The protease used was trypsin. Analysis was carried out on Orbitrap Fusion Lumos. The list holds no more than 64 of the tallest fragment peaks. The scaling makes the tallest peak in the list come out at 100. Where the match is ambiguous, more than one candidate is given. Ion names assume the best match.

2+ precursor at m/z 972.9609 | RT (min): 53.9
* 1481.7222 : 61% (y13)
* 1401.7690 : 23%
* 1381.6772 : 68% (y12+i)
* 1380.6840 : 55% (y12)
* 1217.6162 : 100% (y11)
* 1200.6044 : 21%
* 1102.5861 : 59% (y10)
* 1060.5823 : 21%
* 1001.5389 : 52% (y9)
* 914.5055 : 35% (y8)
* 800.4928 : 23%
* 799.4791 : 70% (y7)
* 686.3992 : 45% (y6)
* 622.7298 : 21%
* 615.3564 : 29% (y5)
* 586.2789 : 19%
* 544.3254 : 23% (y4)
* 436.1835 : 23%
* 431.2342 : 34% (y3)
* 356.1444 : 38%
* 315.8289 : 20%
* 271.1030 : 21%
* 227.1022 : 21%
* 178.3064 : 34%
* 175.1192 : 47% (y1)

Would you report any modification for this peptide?
No reportable modification.

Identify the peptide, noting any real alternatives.
SDGGFTYDTSDLAALQQR, 90%

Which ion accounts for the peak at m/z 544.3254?
It is y4 at m/z 544.3254: the last 4 residues (LQQR), charge 1+.